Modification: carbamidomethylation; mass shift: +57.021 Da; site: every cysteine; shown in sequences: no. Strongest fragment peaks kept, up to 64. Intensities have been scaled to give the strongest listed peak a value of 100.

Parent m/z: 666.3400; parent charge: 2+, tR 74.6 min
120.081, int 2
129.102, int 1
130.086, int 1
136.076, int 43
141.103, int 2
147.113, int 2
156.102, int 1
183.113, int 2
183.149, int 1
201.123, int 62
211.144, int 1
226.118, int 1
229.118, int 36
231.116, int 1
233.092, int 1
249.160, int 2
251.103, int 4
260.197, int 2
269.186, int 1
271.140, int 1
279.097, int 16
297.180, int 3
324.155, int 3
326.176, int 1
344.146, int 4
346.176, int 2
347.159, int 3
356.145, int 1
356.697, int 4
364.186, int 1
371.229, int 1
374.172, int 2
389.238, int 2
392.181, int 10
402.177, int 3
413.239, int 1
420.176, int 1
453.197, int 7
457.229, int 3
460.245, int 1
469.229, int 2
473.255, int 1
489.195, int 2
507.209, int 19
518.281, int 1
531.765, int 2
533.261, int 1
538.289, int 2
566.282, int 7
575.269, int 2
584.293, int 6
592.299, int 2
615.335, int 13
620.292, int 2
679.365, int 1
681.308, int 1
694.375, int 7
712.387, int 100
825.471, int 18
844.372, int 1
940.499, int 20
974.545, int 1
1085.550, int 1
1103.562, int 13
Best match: DLYDLPPEELK, 99%
Modified residues: none
Matched intensity: 88%
Bond coverage: 9 of 10
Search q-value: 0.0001
Neutral mass: 1330.665 Da
Order not fixed by the main ion series: D1-L2
Peaks accounted for: y(1)-H2O = 129.102, y(1)-NH3 = 130.086, immonium Y = 136.076, y(1) = 147.113, int. LP-CO = 183.149, a(2) = 201.123, int. LP = 211.144, b(2) = 229.118, int. YD-CO = 251.103, y(2) = 260.197, int. YD = 279.097, int. PPE = 324.155, int. PEE = 356.145, y(6) 2+ = 356.697, a(3) = 364.186, y(3)-H2O = 371.229, b(3)-H2O = 374.172, y(3) = 389.238, b(3) = 392.181, y(7) 2+ = 413.239, int. PPEE = 453.197, int. PEEL = 469.229, b(4)-H2O = 489.195, b(4) = 507.209, y(4) = 518.281, int. PPEEL = 566.282, a(5) = 592.299, y(5) = 615.335, b(5) = 620.292, y(6)-H2O = 694.375, y(6) = 712.387, y(7) = 825.471, y(8) = 940.499, y(9)-H2O = 1085.550, y(9) = 1103.562

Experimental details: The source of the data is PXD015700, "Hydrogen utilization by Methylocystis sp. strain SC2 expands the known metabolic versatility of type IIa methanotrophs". In terms of species, the sample is from Methylocystis hydrogenophila. Conditions of this sample: strain: SC2; material: cells. Proteins were proteolysed with trypsin. The mass spectrometer was Q Exactive.